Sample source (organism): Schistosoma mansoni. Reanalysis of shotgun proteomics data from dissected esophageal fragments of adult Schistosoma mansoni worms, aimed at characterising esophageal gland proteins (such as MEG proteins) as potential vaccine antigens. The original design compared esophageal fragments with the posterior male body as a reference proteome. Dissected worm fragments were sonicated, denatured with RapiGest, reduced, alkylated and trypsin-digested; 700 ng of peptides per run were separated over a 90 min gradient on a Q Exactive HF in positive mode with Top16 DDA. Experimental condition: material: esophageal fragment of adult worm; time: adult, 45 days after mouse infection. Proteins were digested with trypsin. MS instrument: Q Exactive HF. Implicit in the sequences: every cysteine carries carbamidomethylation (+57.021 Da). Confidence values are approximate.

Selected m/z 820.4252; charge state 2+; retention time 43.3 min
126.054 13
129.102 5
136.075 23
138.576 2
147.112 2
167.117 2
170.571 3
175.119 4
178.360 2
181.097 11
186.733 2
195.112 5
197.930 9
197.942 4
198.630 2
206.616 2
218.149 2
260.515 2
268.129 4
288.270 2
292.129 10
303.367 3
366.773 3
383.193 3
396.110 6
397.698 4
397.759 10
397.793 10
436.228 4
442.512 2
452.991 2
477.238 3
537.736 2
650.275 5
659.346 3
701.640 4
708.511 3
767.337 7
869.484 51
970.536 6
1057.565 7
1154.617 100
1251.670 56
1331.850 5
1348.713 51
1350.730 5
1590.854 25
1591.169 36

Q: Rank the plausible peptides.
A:
- YQPPPSTPILEQNR (prob. 99%)

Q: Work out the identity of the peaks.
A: [(175.119, "y1 +R"), (659.346, "y5"), (869.484, "y7 +PI"), (970.536, "y8 +T"), (1057.565, "y9 +S"), (1154.617, "y10 +P"), (1251.670, "y11 +P"), (1348.713, "y12 +P"), (292.129, "b2 +YQ"), (167.117, "PP-CO internal"), (195.112, "PP internal"), (383.193, "PPST internal"), (136.075, "imm Y")]